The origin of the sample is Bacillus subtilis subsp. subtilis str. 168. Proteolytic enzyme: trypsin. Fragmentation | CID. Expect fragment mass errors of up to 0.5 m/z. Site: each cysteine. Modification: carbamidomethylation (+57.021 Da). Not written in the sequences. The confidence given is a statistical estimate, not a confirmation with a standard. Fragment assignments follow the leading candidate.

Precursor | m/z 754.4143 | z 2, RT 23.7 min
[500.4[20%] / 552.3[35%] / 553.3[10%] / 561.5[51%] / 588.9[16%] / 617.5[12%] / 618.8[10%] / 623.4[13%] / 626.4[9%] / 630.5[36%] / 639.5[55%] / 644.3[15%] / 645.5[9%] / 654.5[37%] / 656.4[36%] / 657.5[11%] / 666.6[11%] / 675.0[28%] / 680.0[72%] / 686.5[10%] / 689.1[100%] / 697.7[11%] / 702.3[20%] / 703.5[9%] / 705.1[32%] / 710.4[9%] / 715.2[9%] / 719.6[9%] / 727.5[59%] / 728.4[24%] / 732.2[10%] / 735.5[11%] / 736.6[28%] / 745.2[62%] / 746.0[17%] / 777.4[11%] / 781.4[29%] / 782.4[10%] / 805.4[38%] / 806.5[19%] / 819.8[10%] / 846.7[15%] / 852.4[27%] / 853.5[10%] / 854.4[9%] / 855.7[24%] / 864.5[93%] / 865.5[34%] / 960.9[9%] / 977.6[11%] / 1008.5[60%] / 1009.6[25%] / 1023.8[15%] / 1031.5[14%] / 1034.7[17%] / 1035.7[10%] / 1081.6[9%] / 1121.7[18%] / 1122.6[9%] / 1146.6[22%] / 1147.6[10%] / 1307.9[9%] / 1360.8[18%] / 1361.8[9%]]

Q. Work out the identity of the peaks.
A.
y5+ 500.4
y6+ +R 656.4
y7+ +A 727.5
y8+ +H 864.5
y9+ +I 977.6
y10+ +G 1034.7
y11+ +S 1121.7
y11++ 561.5
y12++ +D 618.8
y13++ +A 654.5
y14++ +T 705.1
b7+ 644.3
b8+ +H 781.4
b9+ +A 852.4
b10+ +R 1008.5
b13++ +PAT 639.5
b14++ +V 689.1
y7-NH3+ 710.4
b7-H2O+ 626.4
precursor-H2O++ 745.2
y6+ iso1 657.5
y7+ iso1 728.4
b8+ iso1 782.4
b9+ iso1 853.5
y8+ iso1 865.5
b10+ iso1 1009.6
y10+ iso1 1035.7
y11+ iso1 1122.6

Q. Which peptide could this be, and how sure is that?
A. VTADSGIHARPATVL
Est. probability: 0.99

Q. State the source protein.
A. Phosphocarrier protein HPr (ptsH, P08877), residues 8 to 22.

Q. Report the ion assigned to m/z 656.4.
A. It is y6+ at m/z 656.4: the last 6 residues (RPATVL), charge 1+.

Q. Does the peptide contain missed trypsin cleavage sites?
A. No missed cleavages.